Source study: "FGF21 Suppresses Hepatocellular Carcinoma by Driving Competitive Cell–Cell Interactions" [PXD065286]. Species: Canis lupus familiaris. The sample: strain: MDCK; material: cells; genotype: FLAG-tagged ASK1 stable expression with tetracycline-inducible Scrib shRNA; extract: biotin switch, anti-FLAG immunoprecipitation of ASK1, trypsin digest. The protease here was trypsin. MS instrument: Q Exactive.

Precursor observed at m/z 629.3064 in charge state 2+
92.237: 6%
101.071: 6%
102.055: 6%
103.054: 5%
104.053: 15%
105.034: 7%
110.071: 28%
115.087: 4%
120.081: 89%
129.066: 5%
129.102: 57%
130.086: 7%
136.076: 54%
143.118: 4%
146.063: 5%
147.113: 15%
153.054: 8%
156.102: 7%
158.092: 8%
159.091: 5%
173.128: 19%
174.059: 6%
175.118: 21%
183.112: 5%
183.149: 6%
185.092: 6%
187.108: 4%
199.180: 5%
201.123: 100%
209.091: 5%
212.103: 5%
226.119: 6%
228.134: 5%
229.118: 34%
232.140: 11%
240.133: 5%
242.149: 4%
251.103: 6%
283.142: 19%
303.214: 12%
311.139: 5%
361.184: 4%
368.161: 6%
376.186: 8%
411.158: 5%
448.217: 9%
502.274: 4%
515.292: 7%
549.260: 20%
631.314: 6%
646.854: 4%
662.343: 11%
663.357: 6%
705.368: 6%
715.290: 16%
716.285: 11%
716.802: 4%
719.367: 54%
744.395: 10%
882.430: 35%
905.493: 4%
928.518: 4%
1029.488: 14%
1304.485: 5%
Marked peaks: 102.055 is immonium E | 120.081 is immonium F | 136.076 is immonium Y | 158.092 is y1-NH3 | 175.118 is y1 | 201.123 is a2 | 229.118 is b2 | 232.140 is y2 | 283.142 is int FY-CO | 311.139 is int FY | 361.184 is y3 | 368.161 is int FYG | 376.186 is b3 | 448.217 is y4 | 549.260 is y5 | 662.343 is y6 | 719.367 is y7 | 882.430 is y8
Candidates, best first:
  DIFYGLTSEGR	secure, 99%
Modifications: none | Chemical formula: C56H84N14O19 | Calculated monoisotopic mass: 1256.6037 Da | Cleavages seen: 9 of 10 | Measured neutral mass: 1256.598 Da | Order not shown by the fragments: D1-I2